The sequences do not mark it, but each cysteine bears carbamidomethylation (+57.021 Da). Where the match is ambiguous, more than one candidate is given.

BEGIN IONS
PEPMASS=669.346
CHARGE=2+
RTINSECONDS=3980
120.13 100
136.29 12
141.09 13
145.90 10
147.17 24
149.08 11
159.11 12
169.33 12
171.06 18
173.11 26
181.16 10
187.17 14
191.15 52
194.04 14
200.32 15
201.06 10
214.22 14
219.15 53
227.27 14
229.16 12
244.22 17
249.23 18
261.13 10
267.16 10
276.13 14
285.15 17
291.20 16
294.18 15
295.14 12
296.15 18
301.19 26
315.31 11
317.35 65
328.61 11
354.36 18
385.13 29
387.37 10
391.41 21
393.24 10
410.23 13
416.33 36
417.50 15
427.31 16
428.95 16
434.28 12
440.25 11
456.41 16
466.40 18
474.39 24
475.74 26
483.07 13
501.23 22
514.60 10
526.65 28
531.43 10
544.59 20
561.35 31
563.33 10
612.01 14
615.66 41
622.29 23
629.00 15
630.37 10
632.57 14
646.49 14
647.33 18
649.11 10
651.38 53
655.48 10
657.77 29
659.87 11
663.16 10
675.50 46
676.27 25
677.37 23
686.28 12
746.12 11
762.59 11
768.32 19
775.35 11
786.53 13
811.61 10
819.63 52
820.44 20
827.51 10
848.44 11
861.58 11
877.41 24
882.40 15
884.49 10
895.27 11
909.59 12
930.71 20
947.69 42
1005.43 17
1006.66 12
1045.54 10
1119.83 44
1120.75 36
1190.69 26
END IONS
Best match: FAGDQGFAQVGIK
Est. probability: 0.99
Modified residues: none | Chemical formula: C61H92N16O18 | Explained intensity: 29% | Protein match: S-layer-like array-related protein (DR_1115, Q9RVB4) | Species: Deinococcus radiodurans | Order taken from the database: G11-I12
Ions assigned: y1 147.17, a2 191.15, b2 219.15, b3 276.13, y3 317.35, b4 391.41, y4 416.33, b5-18 501.23, y5 544.59, y6 615.66, y7 762.59, y8 819.63, y8 isotope 820.44, y9 947.69, y11 1119.83, y11 isotope 1120.75, y12 1190.69

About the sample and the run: Digestion of the proteins employed trypsin. Fragmentation method: HCD. Fragment tolerance: 0.5 m/z.